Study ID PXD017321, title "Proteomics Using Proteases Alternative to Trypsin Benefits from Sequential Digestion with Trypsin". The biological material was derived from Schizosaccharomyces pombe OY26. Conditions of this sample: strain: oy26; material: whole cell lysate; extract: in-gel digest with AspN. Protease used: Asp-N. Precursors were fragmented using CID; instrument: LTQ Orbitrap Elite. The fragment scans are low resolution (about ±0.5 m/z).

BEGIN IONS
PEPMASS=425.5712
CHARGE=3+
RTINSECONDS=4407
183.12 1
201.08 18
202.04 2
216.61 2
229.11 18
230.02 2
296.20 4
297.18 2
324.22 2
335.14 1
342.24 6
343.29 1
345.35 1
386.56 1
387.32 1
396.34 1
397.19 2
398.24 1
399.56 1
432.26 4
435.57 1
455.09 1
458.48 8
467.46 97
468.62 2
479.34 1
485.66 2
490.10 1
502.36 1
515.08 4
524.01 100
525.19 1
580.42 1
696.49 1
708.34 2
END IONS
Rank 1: DLIPKEFPTSK (confidence 99%)
Modified residues: none
Elemental formula: C59H95N13O18
Precursor mass error: -0.0 ppm
Explained intensity: 85%
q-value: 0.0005
Protein match: L-2-aminoadipate reductase (lys1, P40976)
Species: Schizosaccharomyces pombe
Measured neutral mass: 1273.692 Da
Assignments: 524.01: y9^2; 467.46: y8^2; 229.11: b2; 201.08: a2; 458.48: y8-18^2; 342.24: b3; 432.26: y4